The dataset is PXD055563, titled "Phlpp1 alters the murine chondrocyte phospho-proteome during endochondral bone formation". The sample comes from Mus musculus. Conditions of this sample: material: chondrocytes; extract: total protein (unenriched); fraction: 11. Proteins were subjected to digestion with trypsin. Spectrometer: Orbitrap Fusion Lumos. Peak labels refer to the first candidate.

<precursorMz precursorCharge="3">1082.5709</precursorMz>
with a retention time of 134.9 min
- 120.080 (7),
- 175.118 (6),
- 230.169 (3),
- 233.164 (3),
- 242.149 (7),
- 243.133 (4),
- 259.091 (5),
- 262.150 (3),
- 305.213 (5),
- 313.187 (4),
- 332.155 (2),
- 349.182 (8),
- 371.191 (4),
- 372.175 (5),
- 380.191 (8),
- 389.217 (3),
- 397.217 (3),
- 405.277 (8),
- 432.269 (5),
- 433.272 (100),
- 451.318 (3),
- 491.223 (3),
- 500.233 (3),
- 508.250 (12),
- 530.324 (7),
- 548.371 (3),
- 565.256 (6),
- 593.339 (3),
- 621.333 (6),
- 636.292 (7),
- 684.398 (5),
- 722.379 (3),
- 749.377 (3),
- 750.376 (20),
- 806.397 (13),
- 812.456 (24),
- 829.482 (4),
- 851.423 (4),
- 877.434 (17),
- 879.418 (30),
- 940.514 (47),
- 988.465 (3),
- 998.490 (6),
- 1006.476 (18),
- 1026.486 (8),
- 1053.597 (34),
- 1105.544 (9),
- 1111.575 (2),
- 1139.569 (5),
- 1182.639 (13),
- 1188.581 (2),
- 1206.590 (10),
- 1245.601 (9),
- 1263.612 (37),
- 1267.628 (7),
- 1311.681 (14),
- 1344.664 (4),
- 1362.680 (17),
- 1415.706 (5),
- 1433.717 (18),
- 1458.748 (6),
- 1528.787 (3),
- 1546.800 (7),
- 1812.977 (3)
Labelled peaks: 175.118 y1 +R | 262.150 y2 +S | 349.182 y3 +S | 565.256 y5 +SE | 636.292 y6 +A | 749.377 y7 +L | 806.397 y8 +G | 877.434 y9 +A | 1006.476 y10 +E | 1105.544 y11 +V | 1206.590 y12 +T | 1263.612 y13 +G | 1362.680 y14 +V | 1433.717 y15 +A | 1546.800 y16 +L | 433.272 b1 +(tmtpro)-Q | 530.324 b2 +P | 684.398 b4 +PG | 812.456 b5 +Q | 940.514 b6 +Q | 1053.597 b7 +L | 1182.639 b8 +E | 1311.681 b9 +E | 1458.748 b10 +F | 1812.977 b13 +LQL | 332.155 y3-NH3 | 988.465 y10-H2O | 1188.581 y12-H2O | 1245.601 y13-H2O | 1344.664 y14-H2O | 1415.706 y15-H2O | 1528.787 y16-H2O | 405.277 a1 | 242.149 QL internal | 243.133 LE internal | 259.091 EE internal | 313.187 QLA internal | 371.191 QLE internal | 372.175 LEE internal | 380.191 PPGQ internal | 389.217 FLQ internal | 500.233 QLEE internal | 508.250 PPGQQ internal | 621.333 PPGQQL internal | 120.080 F immonium | 305.213 cleaved tag
Call: (tmtpro)-QPPGQQLEEFLQLAVGTVEAGLASESSR 99%
Modified residues: a TMTpro tag on the N-terminus
Elemental formula: C135[13C]7H230N36[15N]2O48
Calculated monoisotopic mass: 3244.6900 Da
Error: +0.3 ppm
Matched intensity: 82%
From protein: MMS19 nucleotide excision repair protein homolog (Mms19, Q9D071)
Location: 769-796
Observed mass: 3244.691 Da
Stretches of unproven order: P3-G4, L11-Q12, S24-E25